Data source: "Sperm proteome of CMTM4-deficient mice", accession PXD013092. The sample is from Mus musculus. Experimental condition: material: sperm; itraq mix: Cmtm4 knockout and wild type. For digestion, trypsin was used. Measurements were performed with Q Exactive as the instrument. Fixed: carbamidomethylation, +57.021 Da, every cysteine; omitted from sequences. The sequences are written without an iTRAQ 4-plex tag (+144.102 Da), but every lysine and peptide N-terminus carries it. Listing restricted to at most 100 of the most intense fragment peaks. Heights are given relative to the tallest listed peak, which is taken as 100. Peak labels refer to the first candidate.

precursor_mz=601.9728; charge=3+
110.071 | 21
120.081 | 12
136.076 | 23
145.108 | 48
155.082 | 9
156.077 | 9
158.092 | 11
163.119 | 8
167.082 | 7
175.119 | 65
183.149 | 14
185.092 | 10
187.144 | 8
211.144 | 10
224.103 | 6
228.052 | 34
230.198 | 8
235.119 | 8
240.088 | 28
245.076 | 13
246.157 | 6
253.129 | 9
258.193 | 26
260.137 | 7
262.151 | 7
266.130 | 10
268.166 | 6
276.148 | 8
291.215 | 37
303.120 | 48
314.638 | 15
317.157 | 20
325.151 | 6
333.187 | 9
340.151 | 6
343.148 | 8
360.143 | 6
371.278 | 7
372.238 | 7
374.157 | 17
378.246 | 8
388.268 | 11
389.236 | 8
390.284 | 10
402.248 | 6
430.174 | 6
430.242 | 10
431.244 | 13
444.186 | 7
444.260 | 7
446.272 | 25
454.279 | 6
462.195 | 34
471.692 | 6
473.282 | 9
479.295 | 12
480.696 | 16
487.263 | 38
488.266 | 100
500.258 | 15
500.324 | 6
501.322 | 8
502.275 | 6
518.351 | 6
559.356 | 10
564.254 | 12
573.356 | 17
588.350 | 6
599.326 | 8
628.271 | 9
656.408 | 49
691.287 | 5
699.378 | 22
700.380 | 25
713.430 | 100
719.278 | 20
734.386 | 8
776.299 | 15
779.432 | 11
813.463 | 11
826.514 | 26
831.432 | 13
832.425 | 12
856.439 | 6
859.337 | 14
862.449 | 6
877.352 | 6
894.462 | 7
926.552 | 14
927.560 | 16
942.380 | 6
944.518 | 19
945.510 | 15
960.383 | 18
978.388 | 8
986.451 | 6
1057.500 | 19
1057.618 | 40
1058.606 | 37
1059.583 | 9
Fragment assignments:
175.119  y1
262.151  y2
333.187  y3
446.272  y4
559.356  y5
656.408  y6
713.430  y7
826.514  y8
927.560  y9
260.137  b1
462.195  b3
719.278  b5
776.299  b6
877.352  b7
978.388  b8
158.092  y1-NH3
444.186  b3-H2O
859.337  b7-H2O
960.383  b8-H2O
691.287  a5
268.166  IGP internal
145.108  cleaved tag
Peptide candidates: {"N[Deamidated]DSPCGTTIGPILASR": "99%"}
Chemical formula: C72[13C]3H126N21[15N]O27S
Intensity explained: 31%
Bond coverage: 13 of 15
Neutral mass: 1802.897 Da